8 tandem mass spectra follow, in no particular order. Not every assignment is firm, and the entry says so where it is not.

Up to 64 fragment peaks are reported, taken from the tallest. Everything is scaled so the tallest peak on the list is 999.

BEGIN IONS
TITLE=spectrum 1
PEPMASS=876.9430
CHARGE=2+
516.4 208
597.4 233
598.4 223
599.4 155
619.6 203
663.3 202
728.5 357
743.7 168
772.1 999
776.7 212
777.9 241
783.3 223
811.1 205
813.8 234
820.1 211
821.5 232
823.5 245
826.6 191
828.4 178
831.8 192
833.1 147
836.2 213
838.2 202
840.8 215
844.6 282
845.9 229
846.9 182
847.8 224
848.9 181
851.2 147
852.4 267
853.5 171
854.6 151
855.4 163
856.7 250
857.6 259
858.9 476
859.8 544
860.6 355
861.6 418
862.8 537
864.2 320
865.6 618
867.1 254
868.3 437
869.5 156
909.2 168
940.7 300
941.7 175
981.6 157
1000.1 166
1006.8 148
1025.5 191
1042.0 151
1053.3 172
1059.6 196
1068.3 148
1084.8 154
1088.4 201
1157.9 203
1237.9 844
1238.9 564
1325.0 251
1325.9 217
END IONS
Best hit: SDILSPSIAANSSSFTR (prob. 35%)
Peaks accounted for: 516.4 b(5), 597.4 y(5), 619.6 y(12)++, 663.3 y(13)++, 813.8 b(8), 868.3 prec-H2O++, 940.7 y(9), 941.7 y(9) 13C, 1237.9 y(12), 1238.9 y(12) 13C, 1325.0 y(13), 1325.9 y(13) 13C

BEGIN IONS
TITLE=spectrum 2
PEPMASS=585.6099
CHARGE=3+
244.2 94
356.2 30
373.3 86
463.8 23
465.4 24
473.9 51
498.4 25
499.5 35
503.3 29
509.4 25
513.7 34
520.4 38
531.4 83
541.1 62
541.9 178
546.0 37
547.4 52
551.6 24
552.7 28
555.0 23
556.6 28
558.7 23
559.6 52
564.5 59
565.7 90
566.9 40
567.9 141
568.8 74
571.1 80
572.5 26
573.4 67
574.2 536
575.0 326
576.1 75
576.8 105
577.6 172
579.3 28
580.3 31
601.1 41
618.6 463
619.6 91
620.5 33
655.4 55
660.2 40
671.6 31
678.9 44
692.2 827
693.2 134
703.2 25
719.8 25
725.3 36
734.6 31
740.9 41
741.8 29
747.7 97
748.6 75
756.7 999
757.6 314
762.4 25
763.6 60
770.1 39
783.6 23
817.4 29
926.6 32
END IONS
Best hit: DQEFSSDM(ox)GSRPVKR (prob. 95%)
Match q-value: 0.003
Peaks accounted for: 244.2 b(2), 373.3 b(3), 473.9 y(8)++, 531.4 y(9)++, 618.6 y(11)++, 655.4 y(5), 692.2 y(12)++, 747.7 y(13)-H2O++ or y(13)-NH3++, 756.7 y(13)++

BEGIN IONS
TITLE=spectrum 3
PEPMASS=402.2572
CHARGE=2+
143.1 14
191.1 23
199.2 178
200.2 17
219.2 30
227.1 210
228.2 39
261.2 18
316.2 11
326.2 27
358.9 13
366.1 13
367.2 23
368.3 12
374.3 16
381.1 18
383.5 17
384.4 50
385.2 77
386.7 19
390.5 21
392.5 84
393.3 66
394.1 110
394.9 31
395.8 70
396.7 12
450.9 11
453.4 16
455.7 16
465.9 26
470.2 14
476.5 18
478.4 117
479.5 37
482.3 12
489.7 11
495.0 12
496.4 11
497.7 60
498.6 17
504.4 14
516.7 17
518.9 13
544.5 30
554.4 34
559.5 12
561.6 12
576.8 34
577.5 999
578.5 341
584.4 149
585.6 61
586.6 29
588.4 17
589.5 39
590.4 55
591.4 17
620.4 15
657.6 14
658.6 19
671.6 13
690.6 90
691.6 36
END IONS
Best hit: ILVSMLK (prob. 35%); LLVSMLK (prob. 35%)
Peaks accounted for (top candidate): 199.2 a(2), 227.1 b(2), 326.2 b(3), 478.4 y(4), 479.5 y(4) 13C, 544.5 b(5), 577.5 y(5), 578.5 y(5) 13C, 690.6 y(6), 691.6 y(6) 13C

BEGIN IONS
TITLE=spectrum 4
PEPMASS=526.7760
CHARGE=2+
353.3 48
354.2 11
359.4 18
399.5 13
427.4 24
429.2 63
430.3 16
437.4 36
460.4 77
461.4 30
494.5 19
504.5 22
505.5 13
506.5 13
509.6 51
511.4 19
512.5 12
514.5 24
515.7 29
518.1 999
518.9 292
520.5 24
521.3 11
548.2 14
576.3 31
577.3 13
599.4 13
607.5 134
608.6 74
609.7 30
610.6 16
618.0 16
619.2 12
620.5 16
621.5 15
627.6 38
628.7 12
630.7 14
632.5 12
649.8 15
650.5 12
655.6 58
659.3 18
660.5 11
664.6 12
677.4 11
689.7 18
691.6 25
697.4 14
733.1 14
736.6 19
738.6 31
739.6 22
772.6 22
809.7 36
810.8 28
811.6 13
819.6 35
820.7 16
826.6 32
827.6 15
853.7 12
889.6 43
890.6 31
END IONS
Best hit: QDAMFTLVK (prob. 80%)
Peaks accounted for: 429.2 b(4)-NH3, 430.3 b(4)-NH3 13C, 460.4 y(4), 461.4 y(4) 13C, 518.1 prec-H2O++, 576.3 b(5)-NH3, 577.3 b(5)-NH3 13C, 607.5 y(5), 738.6 y(6), 809.7 y(7), 889.6 b(8)-NH3, 890.6 b(8)-NH3 13C

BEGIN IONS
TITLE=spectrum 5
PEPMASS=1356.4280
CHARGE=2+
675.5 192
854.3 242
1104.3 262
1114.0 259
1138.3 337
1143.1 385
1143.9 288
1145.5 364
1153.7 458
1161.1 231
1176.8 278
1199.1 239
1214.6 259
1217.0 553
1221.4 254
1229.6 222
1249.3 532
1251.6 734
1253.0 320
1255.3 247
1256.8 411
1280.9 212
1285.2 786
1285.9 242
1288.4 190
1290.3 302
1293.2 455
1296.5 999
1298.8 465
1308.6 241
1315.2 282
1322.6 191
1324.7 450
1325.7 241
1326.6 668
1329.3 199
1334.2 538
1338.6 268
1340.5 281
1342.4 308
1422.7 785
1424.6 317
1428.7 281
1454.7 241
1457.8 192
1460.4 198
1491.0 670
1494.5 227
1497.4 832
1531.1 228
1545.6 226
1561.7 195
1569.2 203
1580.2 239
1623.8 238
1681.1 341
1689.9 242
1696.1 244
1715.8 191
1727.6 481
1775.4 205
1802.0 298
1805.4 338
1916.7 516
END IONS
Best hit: not identified

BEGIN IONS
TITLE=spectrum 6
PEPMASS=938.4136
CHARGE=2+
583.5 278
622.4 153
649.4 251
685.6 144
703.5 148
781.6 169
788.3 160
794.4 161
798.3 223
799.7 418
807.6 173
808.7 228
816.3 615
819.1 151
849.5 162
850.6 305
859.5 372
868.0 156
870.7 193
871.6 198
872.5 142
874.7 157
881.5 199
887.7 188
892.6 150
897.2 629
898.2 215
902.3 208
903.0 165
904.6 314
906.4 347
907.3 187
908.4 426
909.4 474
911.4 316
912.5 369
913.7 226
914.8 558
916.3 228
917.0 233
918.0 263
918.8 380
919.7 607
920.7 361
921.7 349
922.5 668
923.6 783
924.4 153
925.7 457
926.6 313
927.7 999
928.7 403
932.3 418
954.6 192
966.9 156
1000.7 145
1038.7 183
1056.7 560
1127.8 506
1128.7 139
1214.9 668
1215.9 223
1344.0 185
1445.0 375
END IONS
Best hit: unknown

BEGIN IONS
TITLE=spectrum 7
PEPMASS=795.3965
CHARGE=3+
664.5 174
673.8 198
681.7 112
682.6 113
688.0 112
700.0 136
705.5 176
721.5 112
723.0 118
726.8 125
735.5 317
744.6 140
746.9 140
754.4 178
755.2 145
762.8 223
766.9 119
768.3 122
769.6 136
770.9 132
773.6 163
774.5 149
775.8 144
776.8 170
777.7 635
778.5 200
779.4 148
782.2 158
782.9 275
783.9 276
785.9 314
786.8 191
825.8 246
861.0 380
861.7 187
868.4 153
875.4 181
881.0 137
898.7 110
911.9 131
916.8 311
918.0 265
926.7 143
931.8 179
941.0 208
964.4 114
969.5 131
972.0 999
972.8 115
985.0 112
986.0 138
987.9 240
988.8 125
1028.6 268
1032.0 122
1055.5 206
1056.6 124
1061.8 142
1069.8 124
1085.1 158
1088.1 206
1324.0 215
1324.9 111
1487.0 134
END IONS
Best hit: LPPWLTEEDIEYYALQFEK (prob. 60%)
Peaks accounted for: 664.5 y(5), 735.5 y(6), 861.0 b(14)++

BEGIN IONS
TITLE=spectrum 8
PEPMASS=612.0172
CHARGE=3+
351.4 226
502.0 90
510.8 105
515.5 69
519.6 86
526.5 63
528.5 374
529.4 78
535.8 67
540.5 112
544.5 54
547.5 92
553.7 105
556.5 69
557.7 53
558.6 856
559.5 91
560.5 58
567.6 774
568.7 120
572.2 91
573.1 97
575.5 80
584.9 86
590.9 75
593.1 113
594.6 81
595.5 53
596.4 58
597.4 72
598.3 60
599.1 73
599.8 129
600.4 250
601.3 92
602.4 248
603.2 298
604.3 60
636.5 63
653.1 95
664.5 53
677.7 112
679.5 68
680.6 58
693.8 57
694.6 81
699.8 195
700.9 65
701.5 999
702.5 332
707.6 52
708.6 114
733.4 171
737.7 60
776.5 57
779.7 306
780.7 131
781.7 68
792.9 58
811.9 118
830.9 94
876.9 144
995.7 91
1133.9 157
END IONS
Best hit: VLERPALPGSLPAQMVR (prob. 95%)
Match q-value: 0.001
Peaks accounted for: 351.4 y(6)++, 502.0 b(10)-H2O++, 510.8 b(10)++, 515.5 y(4)-H2O, 519.6 y(10)-H2O++, 528.5 y(10)++, 558.6 b(11)-H2O++, 567.6 b(11)++, 584.9 y(11)++, 701.5 y(6), 702.5 y(6) 13C, 779.7 b(7), 780.7 b(7) 13C, 811.9 y(15)++, 830.9 b(16)++, 876.9 b(8), 1133.9 b(11)

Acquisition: Sampled organism(s): Selaginella moellendorffii. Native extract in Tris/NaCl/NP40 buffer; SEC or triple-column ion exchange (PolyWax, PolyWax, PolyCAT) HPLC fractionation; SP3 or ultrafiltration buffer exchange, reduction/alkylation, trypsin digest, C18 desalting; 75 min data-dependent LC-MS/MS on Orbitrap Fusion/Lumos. Digested with trypsin. Data were collected on Orbitrap Fusion Lumos. Fragments were measured at unit resolution, so match them within 0.5 m/z.